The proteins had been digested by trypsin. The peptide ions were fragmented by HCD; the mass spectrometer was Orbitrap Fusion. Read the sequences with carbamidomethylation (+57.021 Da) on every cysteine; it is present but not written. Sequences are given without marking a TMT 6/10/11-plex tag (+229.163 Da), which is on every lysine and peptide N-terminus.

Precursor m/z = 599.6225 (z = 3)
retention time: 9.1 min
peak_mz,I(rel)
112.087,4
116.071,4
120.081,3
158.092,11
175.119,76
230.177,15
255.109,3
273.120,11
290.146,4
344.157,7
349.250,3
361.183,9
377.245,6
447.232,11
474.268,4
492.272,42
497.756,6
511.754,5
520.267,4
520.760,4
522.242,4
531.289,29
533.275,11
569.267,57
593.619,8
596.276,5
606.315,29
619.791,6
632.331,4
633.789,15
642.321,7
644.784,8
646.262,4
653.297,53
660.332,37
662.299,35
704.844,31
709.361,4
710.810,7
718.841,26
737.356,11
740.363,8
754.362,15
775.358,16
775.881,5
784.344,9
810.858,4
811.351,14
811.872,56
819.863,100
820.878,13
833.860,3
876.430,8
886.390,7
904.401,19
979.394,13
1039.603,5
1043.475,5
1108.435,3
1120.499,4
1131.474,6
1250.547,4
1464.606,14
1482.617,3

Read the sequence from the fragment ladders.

The 3+ precursor at m/z 599.6225 corresponds to a neutral mass of 1795.846 Da.

Start at 19.018 (water plus a proton) and follow the y series from the C-terminus:
y1 175.119: +156.101 = R
y2 290.146: +115.027 = D
y3 361.183: +71.037 = A
y4 474.268: +113.085 = L/I
y5 531.289: +57.021 = G
y6 660.332: +129.043 = E
y7 775.358: +115.026 = D
y8 904.401: +129.043 = E
The last y ion falls 892.45 short of MH+, which corresponds to residues not identified by this step

The b ladder begins at 1.007 (a proton) and is read from the N-terminus:
b1 377.245: +376.238 = F with the terminal +229.16
b2 492.272: +115.027 = D
b3 606.315: +114.043 = N
b4 737.356: +131.041 = M

From b 737.356, y 904.401 and the neutral mass: 156.10 = R

Matched peptide: FDNMREDEGLADR. Calculated mass: 1795.836 Da. Caveat: nothing in these steps tells L from I.

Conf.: 99%
What each peak is:
175.119 y(1)
290.146 y(2)
361.183 y(3)
474.268 y(4)
531.289 y(5)
660.332 y(6)
775.358 y(7)
904.401 y(8)
596.276 y(10)++
653.297 y(11)++
710.810 y(12)++
377.245 b(1)
492.272 b(2)
606.315 b(3)
737.356 b(4)
447.232 b(5)++
511.754 b(6)++
569.267 b(7)++
633.789 b(8)++
662.299 b(9)++
718.841 b(10)++
754.362 b(11)++
811.872 b(12)++
158.092 y(1)-NH3
273.120 y(2)-NH3
344.157 y(3)-NH3
642.321 y(6)-H2O
886.390 y(8)-H2O
1043.475 y(9)-NH3
522.242 y(9)-NH3++
644.784 y(11)-NH3++
876.430 b(5)-NH3
1120.499 b(7)-NH3
349.250 a(1)
709.361 a(4)
593.619 parent-H2O+++
112.087 R-NH3 immonium
120.081 F immonium